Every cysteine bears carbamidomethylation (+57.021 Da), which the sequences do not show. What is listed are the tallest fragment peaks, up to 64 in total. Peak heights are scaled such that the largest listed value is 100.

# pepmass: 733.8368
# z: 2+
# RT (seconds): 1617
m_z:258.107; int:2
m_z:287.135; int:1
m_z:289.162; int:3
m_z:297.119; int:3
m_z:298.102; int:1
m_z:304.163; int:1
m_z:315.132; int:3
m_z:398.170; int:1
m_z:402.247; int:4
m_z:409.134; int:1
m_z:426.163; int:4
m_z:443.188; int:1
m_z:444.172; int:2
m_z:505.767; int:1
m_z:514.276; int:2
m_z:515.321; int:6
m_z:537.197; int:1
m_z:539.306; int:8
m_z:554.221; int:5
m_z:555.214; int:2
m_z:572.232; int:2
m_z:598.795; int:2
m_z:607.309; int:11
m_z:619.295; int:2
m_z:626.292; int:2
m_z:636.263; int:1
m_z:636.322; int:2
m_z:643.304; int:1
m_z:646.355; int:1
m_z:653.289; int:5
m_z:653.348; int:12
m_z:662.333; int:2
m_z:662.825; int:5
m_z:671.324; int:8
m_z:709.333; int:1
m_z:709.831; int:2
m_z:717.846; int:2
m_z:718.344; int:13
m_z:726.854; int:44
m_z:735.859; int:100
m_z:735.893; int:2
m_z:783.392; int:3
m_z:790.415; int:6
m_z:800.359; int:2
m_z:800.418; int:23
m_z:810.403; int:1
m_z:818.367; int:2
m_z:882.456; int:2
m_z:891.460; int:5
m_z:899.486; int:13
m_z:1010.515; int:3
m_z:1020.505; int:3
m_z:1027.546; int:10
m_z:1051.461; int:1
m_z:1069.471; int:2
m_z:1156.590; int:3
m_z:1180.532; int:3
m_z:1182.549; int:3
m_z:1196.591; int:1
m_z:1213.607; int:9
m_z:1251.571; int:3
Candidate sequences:
1) SQACETGSMPGITK (confidence 0.60)
2) SQACETGSMPGLTK (confidence 0.30)
The sequence fits with Ile and with Leu.
Interpreted peaks (first sequence): y5 = 515.321 | y6 = 646.355 | y8 = 790.415 | y9 = 891.460 | y10 = 1020.505 | y11 = 1180.532 | y12 = 1251.571 | y12^2+ = 626.292 | b3 = 287.135

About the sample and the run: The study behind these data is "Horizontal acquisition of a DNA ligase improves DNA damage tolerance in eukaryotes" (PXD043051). organism=Adineta vaga. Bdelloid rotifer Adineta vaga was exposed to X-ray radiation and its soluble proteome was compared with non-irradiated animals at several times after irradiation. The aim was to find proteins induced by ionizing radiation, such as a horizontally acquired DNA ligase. Sample conditions: material: whole animal soluble protein extract. Peptides were generated by digestion with trypsin. Mass spectrometer: timsTOF Pro.